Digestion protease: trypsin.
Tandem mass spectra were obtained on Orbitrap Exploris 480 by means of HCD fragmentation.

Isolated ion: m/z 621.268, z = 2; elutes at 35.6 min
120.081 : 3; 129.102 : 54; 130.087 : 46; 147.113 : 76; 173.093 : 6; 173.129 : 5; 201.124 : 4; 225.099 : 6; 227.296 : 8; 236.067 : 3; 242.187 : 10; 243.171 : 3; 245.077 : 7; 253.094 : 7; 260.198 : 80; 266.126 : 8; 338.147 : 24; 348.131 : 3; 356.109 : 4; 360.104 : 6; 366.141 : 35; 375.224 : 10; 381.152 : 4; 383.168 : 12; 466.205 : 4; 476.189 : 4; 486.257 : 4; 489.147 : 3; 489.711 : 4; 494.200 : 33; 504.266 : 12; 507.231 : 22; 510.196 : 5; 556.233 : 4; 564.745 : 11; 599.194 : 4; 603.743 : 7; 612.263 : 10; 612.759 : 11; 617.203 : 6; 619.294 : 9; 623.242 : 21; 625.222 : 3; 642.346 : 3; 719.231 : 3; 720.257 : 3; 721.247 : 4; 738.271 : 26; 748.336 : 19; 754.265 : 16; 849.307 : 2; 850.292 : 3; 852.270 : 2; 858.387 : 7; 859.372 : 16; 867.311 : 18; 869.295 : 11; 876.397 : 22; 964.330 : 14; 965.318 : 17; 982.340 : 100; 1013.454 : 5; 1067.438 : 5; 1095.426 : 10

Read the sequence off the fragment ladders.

Since the precursor at m/z 621.268 has charge 2+, its neutral mass is 1240.521 Da.

Starting from water plus a proton (19.018), the y series reads from the C-terminus:
y1 147.113: +128.095 = K
y2 260.198: +113.085 = L/I
y3 375.224: +115.026 = D
y4 504.266: +129.042 = E
y5 619.294: +115.028 = D
y6 748.336: +129.042 = E
y7 876.397: +128.061 = Q
y8 1013.454: +137.057 = H
Intact peptide (MH+) less the final y ion: 228.07 = tentatively M + P, or N + N, order unknown

From a start of one proton (1.007), the b ions read from the N-terminal end:
b? 366.141: +365.134 = a gap of unknown composition
b? 494.200: +128.059 = Q
b? 623.242: +129.042 = E
b? 738.271: +115.029 = D
b? 867.311: +129.040 = E
b? 982.340: +115.029 = D
b? 1095.426: +113.086 = L/I
Taking water and the last b ion from MH+ leaves 128.09 = K

Sequence with mass gaps: <228.07>HQEDEDLK. Mass does not tell L from I, so L stands for either.

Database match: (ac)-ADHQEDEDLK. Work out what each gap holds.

228.07 Da is (ac)-AD, whose residues add up to 228.075.
Its calculated mass is 1240.521 Da, and the precursor gives 1240.521.

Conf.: 99%
Fragment assignments: 982.340 [b8], 260.198 [y2], 147.113 [y1], 129.102 [y1-H2O], 130.087 [y1-NH3], 366.141 [b3], 494.200 [b4], 738.271 [b6], 338.147 [a3], 507.231 [y8++], 876.397 [y7], 623.242 [b5], 748.336 [y6], 867.311 [b7], 965.318 [b8-NH3], 859.372 [y7-NH3], 964.330 [b8-H2O], 504.266 [y4], 564.745 [y9++], 612.759 [precursor-NH3++], 375.224 [y3], 242.187 [y2-H2O], 612.263 [precursor-H2O++], 1095.426 [b9], 619.294 [y5], 266.126 [internal HQ], 253.094 [internal DH], 245.077 [internal ED], 858.387 [y7-H2O], 225.099 [internal DH-CO], 360.104 [internal DED], 510.196 [internal DHQE], 1013.454 [y8], 476.189 [b4-H2O], 466.205 [a4], 381.152 [internal DHQ], 556.233 [y9-NH3++], 486.257 [y4-H2O], 721.247 [b6-NH3], 720.257 [b6-H2O], 850.292 [b7-NH3], 348.131 [b3-H2O], 243.171 [y2-NH3], 489.147 [internal EDED], 849.307 [b7-H2O]